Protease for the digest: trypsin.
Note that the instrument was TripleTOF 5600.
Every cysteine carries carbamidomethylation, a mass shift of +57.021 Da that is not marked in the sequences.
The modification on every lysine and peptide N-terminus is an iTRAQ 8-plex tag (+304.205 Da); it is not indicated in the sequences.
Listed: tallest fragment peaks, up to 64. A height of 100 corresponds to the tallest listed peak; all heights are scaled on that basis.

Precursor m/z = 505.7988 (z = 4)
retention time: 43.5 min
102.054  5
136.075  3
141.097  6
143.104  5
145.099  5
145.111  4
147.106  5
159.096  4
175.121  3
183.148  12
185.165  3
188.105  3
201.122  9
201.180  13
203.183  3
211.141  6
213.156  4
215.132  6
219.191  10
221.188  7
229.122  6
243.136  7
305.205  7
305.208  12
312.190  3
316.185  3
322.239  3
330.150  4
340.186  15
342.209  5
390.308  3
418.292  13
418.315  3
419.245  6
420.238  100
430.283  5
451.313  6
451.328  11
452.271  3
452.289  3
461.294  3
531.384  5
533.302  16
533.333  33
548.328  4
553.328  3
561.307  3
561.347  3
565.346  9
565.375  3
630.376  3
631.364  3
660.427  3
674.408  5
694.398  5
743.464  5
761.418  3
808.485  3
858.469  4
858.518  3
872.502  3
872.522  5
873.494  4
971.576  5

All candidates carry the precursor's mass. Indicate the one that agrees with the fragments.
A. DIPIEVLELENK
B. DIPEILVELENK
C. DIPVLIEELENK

Choice A, DIPIEVLELENK. Matched ions (b and y): 8 for A, 6 for B and 5 for C.

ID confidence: near certain
Fragment ions:
420.238  b1
533.333  b2
340.186  int PIE
451.313  y1
971.576  b6
102.054  imm. E
694.398  y3
743.464  b4
548.328  y2-17
872.502  b5
630.376  b3